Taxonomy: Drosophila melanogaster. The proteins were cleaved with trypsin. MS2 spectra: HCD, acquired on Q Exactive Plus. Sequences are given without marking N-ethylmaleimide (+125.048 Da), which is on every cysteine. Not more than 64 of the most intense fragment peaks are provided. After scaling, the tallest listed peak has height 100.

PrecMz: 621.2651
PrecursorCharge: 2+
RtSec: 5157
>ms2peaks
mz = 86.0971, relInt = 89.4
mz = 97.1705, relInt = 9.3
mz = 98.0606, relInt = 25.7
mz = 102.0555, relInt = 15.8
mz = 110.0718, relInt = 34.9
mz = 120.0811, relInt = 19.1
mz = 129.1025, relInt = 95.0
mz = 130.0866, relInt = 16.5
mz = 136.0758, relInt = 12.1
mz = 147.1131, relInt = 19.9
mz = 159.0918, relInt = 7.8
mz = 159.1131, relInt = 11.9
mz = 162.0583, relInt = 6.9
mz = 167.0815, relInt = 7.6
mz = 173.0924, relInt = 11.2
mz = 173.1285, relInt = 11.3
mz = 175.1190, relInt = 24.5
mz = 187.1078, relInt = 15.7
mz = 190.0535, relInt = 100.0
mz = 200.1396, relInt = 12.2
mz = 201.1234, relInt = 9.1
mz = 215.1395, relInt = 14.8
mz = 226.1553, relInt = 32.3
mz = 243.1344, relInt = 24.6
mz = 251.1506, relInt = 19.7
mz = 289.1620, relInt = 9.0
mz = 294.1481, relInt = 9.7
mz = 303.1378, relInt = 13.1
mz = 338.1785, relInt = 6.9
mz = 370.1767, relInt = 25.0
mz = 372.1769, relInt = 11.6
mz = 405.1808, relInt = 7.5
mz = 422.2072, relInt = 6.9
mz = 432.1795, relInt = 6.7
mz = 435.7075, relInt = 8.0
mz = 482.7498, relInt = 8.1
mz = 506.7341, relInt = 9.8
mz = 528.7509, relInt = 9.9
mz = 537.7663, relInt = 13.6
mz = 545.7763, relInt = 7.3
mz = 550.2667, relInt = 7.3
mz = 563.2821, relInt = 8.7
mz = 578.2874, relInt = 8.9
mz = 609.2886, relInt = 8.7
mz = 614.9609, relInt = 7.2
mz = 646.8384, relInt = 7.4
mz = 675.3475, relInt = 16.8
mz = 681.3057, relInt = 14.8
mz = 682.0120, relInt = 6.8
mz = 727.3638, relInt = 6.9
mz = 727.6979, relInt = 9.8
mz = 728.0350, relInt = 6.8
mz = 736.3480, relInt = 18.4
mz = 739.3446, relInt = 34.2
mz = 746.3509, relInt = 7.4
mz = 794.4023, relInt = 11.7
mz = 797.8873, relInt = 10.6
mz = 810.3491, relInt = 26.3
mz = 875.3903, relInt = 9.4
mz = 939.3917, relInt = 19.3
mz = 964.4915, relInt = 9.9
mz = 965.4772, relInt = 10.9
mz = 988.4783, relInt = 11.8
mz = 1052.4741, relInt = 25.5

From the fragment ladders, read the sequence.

Since the precursor at m/z 621.2651 has charge 2+, its neutral mass is 1240.516 Da.

y series from the C-terminal end, starting value H2O + H+ (19.018):
y1 147.1131: +128.0953 = K
y2 294.1481: +147.0350 = M(+15.99)
y3 422.2072: +128.0591 = Q
y4 550.2667: +128.0595 = Q
y5 681.3057: +131.0390 = M
y6 810.3491: +129.0434 = E
y7 939.3917: +129.0426 = E
y8 1052.4741: +113.0824 = L/I
From: last y ion; to: whole peptide (MH+); difference: 189.05 = M(+15.99) with the terminal +42.01

b series, N-terminal end first, starting from the mass of a proton (1.007):
b1 190.0535: +189.0462 = M(+15.99) with the terminal +42.01
b2 303.1378: +113.0843 = L/I
b3 432.1795: +129.0417 = E

The peptide [Acetyl]-M[Oxidation]LEEMQQM[Oxidation]K is the match, with a theoretical mass of 1240.514 Da. The steps do not tell L from I, so the letters chosen there are not shown by the ladders.

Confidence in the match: almost certain
Annotation: {"imm(L/I)": 86.0971, "imm(E)": 102.0555, "y1-H2O": 129.1025, "y1-NH3": 130.0866, "y1": 147.1131, "a1": 162.0583, "b1": 190.0535, "y2": 294.1481, "b2": 303.1378, "internal-LEE": 372.1769, "y3-NH3": 405.1808, "y3": 422.2072, "b3": 432.1795, "y4": 550.2667, "y5": 681.3057, "y6-CH4SO": 746.3509, "y6": 810.3491, "y7-CH4SO": 875.3903, "y7": 939.3917, "y8-CH4SO": 988.4783, "y8": 1052.4741}